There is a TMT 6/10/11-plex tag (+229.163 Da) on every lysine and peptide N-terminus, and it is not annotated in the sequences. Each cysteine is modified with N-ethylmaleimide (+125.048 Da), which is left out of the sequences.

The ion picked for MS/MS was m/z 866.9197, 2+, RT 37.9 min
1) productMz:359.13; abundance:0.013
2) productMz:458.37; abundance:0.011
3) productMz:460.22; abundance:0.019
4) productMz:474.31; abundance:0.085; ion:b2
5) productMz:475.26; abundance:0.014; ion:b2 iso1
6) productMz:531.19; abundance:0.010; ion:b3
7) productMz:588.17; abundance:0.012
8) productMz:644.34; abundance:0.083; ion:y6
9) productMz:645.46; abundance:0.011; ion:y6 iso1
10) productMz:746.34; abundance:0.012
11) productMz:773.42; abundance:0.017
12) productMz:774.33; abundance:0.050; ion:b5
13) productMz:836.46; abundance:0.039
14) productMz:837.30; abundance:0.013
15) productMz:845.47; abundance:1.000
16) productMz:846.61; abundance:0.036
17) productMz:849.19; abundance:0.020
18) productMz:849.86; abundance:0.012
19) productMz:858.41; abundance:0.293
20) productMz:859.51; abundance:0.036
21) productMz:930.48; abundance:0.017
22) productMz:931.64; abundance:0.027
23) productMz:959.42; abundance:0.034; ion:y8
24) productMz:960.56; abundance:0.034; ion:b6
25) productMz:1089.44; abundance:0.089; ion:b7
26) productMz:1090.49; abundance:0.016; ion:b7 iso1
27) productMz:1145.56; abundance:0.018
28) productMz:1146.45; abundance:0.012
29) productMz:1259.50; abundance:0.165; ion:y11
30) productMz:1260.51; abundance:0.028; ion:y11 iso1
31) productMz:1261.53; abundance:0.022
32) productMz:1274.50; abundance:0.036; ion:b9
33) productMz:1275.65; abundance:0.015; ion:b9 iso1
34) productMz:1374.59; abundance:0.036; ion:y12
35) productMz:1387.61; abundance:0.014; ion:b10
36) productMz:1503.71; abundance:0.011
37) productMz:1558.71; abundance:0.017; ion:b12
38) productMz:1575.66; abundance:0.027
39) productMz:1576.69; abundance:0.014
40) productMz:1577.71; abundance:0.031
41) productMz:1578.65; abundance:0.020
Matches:
1) EDGGWWEGQINGR [secure, 99%]
Elemental formula: C73[13C]4H110N21[15N]O24
Theoretical neutral mass: 1731.8168 Da
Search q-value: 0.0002
Protein match: SH3 domain-containing kinase-binding protein 1 (Sh3kbp1, Q8R550)
Location: 32-44
Taxon: Mus musculus
Measured neutral mass: 1731.825 Da

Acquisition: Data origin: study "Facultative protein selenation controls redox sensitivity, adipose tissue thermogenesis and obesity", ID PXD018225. The material is from Mus musculus. The proteins underwent trypsin digestion. Fragmentation by CID; spectra measured on LTQ Orbitrap Velos. Expect fragment mass errors of up to 0.5 m/z.